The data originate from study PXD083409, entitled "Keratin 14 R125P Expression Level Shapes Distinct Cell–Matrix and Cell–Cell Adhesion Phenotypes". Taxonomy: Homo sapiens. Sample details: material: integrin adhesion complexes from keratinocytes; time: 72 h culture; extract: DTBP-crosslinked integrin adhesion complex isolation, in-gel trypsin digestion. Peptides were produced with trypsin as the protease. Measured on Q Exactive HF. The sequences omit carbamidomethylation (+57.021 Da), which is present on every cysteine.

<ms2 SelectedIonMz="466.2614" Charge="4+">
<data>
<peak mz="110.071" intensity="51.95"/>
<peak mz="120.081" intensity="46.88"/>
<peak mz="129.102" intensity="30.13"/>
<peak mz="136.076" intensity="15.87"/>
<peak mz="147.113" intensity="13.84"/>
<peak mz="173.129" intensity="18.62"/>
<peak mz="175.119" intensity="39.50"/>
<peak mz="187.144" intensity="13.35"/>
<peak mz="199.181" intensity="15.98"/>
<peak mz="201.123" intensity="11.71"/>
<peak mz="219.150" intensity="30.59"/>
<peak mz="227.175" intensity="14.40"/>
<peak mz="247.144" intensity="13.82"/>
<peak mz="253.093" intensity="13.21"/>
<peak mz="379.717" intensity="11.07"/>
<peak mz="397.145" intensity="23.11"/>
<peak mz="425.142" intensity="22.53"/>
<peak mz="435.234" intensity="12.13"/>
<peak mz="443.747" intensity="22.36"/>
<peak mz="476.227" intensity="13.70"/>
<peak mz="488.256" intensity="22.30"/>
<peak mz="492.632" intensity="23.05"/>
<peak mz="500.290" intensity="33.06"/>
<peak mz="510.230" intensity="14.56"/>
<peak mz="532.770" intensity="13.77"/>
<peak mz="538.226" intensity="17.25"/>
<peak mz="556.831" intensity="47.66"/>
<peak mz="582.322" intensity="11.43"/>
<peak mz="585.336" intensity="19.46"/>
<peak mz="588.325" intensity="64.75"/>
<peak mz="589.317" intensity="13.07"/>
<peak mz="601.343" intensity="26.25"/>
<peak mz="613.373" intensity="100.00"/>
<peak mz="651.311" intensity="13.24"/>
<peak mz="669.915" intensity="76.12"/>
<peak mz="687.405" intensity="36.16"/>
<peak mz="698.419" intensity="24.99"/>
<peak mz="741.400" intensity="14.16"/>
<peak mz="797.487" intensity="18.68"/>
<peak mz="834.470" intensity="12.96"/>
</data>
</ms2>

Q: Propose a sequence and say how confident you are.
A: VGDDHLLLLQGEQLRR, 99%

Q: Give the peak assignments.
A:
mz,ion
110.071,H immonium
129.102,a2
175.119,y1
199.181,internal LL-CO
227.175,internal LL
253.093,internal DH
379.717,y6 2+
425.142,internal GDDH
435.234,y7-NH3 2+
443.747,y7 2+
492.632,y12 3+
500.290,y8 2+
556.831,y9 2+
588.325,y15 3+
613.373,y10 2+
669.915,y11 2+
741.400,y6-NH3

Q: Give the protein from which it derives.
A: Kallikrein-10 (KLK10, O43240), residues 96 to 111.

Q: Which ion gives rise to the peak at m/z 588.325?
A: At m/z 588.325 the ion is y15 3+, which denotes the last 15 residues (GDDHLLLLQGEQLRR), charge 3+.